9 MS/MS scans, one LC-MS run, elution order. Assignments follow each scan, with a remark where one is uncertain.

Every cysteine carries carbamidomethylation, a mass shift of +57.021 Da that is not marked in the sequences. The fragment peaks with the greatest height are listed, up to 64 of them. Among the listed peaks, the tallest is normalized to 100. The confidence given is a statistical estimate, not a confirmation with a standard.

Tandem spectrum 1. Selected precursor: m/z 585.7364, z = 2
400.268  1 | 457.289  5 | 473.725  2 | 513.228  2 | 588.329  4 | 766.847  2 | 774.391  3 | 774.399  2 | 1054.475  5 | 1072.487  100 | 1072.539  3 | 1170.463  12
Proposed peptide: GS[Phospho]GDGEMGKPR
Reliability: fairly confident
Elemental formula: C42H72N15O20PS
Precursor mass error: +3.9 ppm
Bond coverage: 5 of 10
Residues whose order the peaks leave open: G1-S2, G3-D4, G5-E6, K9-R11
Labelled peaks: 400.268 y3, 457.289 y4, 473.725 y9 2+, 588.329 y5, 774.391 y7, 1170.463 precursor

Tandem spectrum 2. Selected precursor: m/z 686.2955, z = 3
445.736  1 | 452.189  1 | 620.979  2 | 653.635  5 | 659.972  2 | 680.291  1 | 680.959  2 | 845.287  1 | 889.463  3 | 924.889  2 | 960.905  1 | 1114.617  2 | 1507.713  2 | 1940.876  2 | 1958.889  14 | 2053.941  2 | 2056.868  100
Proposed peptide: HASSS[Phospho]PES[Phospho]PKPAPAPGSHR
Reliability: tentative
Not ruled out: HAS[Phospho]SSPES[Phospho]PKPAPAPGSHR, doubtful; HASS[Phospho]SPES[Phospho]PKPAPAPGSHR, doubtful
Localization is not certain.
Labelled peaks for the first candidate: 452.189 b5-H3PO4, 653.635 precursor-H3PO4 3+, 680.291 precursor-H2O 3+, 845.287 b8-H3PO4, 889.463 y9, 924.889 y17 2+, 1114.617 y11, 1507.713 y14, 2056.868 precursor

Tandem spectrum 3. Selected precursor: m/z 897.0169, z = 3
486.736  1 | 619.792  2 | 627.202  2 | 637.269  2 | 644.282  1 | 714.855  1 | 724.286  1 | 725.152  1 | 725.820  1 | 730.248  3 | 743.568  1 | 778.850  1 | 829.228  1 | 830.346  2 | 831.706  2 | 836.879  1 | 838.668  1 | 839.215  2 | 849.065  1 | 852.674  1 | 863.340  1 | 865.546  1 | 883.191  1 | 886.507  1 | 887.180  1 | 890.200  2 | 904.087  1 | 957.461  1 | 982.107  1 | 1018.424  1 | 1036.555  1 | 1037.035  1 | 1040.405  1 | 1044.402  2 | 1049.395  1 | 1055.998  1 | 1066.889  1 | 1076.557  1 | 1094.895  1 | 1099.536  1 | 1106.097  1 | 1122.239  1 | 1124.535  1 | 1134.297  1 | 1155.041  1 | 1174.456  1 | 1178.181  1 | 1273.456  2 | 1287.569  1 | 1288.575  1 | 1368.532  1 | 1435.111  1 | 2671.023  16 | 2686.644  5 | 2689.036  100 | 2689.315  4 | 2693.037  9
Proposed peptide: ESDHSRS[Phospho]SS[Phospho]PTAGPSTEGAEGPEEK
Reliability: doubtful
Not ruled out: ESDHSRSS[Phospho]S[Phospho]PTAGPSTEGAEGPEEK, doubtful; ES[Phospho]DHSRSSS[Phospho]PTAGPSTEGAEGPEEK, doubtful; ESDHS[Phospho]RSSS[Phospho]PTAGPSTEGAEGPEEK, doubtful
Localization is not certain.
Labelled peaks for the first candidate: 644.282 y13 2+, 730.248 b13 2+, 778.850 y16 2+, 1018.424 y20-H3PO4 2+, 1287.569 y13, 1288.575 y13 isotope, 2689.036 precursor

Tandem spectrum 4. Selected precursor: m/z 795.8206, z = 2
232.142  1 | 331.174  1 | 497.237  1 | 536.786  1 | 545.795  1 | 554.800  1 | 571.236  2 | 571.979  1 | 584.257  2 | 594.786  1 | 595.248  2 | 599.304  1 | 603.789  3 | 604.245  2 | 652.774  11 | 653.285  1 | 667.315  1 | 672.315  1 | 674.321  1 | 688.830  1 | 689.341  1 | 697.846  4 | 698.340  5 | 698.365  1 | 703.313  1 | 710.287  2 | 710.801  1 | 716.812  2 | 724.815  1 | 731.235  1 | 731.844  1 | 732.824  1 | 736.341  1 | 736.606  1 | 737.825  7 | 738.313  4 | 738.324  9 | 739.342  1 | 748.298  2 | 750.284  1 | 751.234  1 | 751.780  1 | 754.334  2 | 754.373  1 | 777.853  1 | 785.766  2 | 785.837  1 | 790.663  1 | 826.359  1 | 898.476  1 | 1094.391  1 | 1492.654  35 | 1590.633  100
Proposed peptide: GNDPLTS[Phospho]SPGRS[Phospho]SR
Reliability: doubtful
Not ruled out: GNDPLTS[Phospho]SPGRSS[Phospho]R, doubtful; GNDPLT[Phospho]SSPGRS[Phospho]SR, doubtful; GNDPLT[Phospho]SSPGRSS[Phospho]R, doubtful
Localization is not certain.
Labelled peaks for the first candidate: 331.174 y3-H3PO4, 497.237 b5, 595.248 y10-H2O 2+, 603.789 y11-H3PO4 2+, 604.245 y10 2+, 652.774 y11 2+, 667.315 b7-H3PO4, 710.287 y12 2+, 754.334 b8-H3PO4, 826.359 y7, 1094.391 y9, 1590.633 precursor

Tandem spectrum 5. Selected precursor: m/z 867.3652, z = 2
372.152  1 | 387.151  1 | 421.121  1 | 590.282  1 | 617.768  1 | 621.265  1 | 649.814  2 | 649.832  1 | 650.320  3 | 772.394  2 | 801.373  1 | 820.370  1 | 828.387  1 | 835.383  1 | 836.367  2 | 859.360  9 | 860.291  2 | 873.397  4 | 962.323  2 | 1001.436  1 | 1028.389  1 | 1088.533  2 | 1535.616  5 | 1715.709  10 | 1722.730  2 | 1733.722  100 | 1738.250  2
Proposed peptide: TPM[Oxidation]Y[Phospho]GSQTPLQDGSR
Reliability: tentative
Labelled peaks: 772.394 y7, 962.323 b8, 1088.533 y10, 1535.616 y13, 1733.722 precursor

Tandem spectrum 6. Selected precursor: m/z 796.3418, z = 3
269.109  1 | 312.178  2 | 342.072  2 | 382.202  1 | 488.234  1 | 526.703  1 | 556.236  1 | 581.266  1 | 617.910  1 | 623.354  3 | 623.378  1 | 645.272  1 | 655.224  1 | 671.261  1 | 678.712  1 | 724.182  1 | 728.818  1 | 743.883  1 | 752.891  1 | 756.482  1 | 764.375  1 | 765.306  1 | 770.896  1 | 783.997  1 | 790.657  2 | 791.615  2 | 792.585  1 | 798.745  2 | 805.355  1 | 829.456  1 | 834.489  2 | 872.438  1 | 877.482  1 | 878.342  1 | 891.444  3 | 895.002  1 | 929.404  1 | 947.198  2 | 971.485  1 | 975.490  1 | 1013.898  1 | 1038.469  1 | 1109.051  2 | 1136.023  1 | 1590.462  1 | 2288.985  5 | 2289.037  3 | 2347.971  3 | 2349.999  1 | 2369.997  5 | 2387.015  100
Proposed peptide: KPES[Phospho]PYGNLCDAPDS[Phospho]PRPVK
Reliability: doubtful
Not ruled out: KPESPY[Phospho]GNLCDAPDS[Phospho]PRPVK, doubtful
Localization is not certain.
Labelled peaks for the first candidate: 382.202 y6 2+, 488.234 y8 2+, 581.266 y10 2+, 671.261 b11 2+, 790.657 precursor-NH3 3+, 877.482 y8-H3PO4, 1013.898 b17-H2O 2+, 2387.015 precursor

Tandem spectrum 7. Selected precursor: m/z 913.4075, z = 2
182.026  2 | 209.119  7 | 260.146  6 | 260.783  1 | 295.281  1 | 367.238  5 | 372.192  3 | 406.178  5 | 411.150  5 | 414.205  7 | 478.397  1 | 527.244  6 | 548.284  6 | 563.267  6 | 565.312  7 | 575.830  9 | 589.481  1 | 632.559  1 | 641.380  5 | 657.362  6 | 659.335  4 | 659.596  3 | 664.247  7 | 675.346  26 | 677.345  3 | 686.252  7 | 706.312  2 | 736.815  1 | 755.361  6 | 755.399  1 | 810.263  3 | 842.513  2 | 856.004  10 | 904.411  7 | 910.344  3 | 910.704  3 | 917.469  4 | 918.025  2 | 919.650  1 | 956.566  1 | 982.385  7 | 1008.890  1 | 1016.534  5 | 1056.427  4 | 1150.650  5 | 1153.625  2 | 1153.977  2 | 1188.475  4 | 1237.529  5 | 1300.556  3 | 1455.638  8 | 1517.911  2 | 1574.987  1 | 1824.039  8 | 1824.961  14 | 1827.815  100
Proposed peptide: KNEGVIEFVSYS[Phospho]DMK
Reliability: doubtful
Not ruled out: KNEGVIEFVS[Phospho]YSDMK, doubtful; KNEGVIEFVSY[Phospho]SDMK, doubtful
Localization is not certain.
Labelled peaks for the first candidate: 372.192 b3, 406.178 y7-H3PO4 2+, 810.263 y6, 904.411 precursor-H2O 2+, 917.469 b8, 1016.534 b9, 1056.427 y8

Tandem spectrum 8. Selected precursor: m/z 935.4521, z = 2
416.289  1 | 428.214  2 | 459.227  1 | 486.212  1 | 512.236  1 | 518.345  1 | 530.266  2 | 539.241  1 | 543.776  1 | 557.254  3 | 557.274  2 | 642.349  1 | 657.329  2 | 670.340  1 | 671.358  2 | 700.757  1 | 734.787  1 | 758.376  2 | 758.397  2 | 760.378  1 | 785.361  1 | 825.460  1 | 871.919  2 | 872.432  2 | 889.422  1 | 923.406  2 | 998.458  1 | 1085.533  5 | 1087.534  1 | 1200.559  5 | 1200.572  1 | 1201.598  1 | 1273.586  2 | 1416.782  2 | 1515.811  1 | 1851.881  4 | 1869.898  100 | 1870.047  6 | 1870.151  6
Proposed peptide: GAVEAELDPVEY[Phospho]TLRK
Reliability: tentative
Not ruled out: GAVEAELDPVEYT[Phospho]LRK, doubtful
Localization is not certain.
Labelled peaks for the first candidate: 428.214 b5, 539.241 b6-H2O, 557.254 b6, 642.349 a7, 657.329 y10 2+, 670.340 b7, 760.378 y5, 785.361 b8, 889.422 y6, 1085.533 y8, 1200.572 y9, 1869.898 precursor

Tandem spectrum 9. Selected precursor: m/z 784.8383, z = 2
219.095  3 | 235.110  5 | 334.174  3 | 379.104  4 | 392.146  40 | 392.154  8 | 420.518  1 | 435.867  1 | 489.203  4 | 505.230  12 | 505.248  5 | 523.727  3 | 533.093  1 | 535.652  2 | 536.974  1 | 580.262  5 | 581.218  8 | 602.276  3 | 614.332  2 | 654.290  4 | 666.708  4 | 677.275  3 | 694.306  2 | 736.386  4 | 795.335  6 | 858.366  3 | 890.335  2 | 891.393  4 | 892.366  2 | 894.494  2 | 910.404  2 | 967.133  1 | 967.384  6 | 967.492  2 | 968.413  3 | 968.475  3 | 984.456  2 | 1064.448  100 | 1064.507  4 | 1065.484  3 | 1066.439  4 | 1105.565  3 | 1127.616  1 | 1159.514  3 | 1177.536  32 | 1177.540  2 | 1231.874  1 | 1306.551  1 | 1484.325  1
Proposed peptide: DFELPGDTLY[Phospho]YR
Reliability: tentative
Not ruled out: DFELPGDTLYY[Phospho]R, tentative
Localization is not certain.
Labelled peaks for the first candidate: 235.110 a2, 392.146 b3, 505.230 b4, 523.727 y8-H2O 2+, 580.262 y9-H2O 2+, 581.218 y3, 602.276 b5, 677.275 y4-NH3, 694.306 y4, 795.335 y5, 892.366 y6-H2O, 967.384 y7, 1064.448 y8, 1159.514 y9-H2O, 1177.536 y9, 1306.551 y10

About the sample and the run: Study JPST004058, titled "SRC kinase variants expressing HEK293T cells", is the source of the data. The sample originates from Homo sapiens. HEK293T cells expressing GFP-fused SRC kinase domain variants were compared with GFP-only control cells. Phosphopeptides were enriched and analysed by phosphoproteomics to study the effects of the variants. Lysate digested with EasyPep Mini kit; phosphopeptides enriched with High-Select TiO2 kit; LC-MS/MS. Conditions of this sample: strain: HEK293T; material: cell lysate; extract: TiO2 phosphopeptide enrichment. Proteins were cut into peptides with trypsin.